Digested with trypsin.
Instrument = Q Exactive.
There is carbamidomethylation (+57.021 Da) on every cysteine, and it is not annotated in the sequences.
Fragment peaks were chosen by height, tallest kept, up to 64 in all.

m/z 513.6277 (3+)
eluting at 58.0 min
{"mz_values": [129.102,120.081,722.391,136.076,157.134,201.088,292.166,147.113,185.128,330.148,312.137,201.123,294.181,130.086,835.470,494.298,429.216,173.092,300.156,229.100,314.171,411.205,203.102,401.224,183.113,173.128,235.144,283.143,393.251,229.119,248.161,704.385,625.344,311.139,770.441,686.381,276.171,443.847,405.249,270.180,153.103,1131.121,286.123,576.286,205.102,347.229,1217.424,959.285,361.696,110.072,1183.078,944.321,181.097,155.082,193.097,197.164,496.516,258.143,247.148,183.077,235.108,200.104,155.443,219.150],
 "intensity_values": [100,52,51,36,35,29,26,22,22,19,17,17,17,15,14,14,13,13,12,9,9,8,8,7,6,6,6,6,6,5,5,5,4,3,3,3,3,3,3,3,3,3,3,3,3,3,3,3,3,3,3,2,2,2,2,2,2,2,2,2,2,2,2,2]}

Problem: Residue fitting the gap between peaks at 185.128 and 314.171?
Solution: Observed difference: 129.043. Matching residue: glutamate (E). Residue mass: 129.043.

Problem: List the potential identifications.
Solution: {"IAEVYKIPMTVFK": "99%"}

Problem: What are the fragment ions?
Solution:
y1: 147.113
y2: 294.181
y3: 393.251
y4: 494.298
y5: 625.344
y6: 722.391
y6++: 361.696
y7: 835.470
b2: 185.128
b3: 314.171
y1-H2O: 129.102
y1-NH3: 130.086
y2-H2O: 276.171
b6-H2O: 686.381
a2: 157.134
internal-AE-CO: 173.092
internal-TV-CO: 173.128
internal-AE-H2O: 183.077
internal-TV-H2O: 183.113
internal-AE: 201.088
internal-TV: 201.123
internal-PM: 229.100
internal-EV: 229.119
internal-YK: 292.166
internal-AEV: 300.156
internal-PMT-H2O: 312.137
internal-PMT: 330.148
internal-YKI: 405.249
internal-PMTV: 429.216
internal-PMTVF: 576.286
imm F: 120.081
imm Y: 136.076